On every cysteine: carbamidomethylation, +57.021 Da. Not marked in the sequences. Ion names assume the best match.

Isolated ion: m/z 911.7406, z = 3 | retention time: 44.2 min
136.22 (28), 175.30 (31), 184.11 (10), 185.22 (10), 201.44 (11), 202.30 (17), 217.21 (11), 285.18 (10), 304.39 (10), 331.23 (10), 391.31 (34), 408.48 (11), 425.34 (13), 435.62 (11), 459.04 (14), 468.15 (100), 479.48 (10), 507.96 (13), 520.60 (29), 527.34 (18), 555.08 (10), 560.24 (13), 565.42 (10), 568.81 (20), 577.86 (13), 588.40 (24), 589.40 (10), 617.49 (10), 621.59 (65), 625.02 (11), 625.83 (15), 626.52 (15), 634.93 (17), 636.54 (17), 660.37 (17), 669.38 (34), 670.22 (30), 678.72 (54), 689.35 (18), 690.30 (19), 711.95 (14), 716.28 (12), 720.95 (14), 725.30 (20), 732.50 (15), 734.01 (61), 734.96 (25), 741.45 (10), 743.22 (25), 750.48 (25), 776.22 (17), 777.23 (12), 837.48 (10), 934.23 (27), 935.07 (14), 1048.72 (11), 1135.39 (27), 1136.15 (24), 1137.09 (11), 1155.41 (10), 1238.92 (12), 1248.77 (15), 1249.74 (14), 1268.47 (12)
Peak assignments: 136.22 = Y immonium, 175.30 = y1, 304.39 = y2, 391.31 = y3, 425.34 = b4, 468.15 = y8^2, 527.34 = b10^2, 577.86 = b11^2, 588.40 = b5, 589.40 = b5 isotope, 621.59 = y5, 625.02 = y11^2, 634.93 = b12^2, 669.38 = b13-18^2, 678.72 = b13^2, 689.35 = b6 or y12^2, 734.01 = b14-18^2, 743.22 = b14^2, 750.48 = y6, 837.48 = y7, 1048.72 = y9, 1135.39 = y10, 1248.77 = y11, 1249.74 = y11 isotope
Top candidate: RGPNYTSGYGTNSELSNPSETESER via the M+1 peak (85%); alternatively none of these (15%)
Chemical formula: C111H170N34O47
Calculated monoisotopic mass: 2731.1958 Da
Backbone bonds with an ion: 16 of 24

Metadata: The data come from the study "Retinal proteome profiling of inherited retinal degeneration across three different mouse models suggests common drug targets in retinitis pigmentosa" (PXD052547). The sample derives from Mus musculus. The sample: material: retina; genotype: RhoP23H/WT heterozygous; health: retinitis pigmentosa model (autosomal dominant). Digestion of the proteins employed trypsin. These are HCD spectra acquired on Orbitrap Fusion Lumos. Fragments were measured at unit resolution, so match them within 0.5 m/z.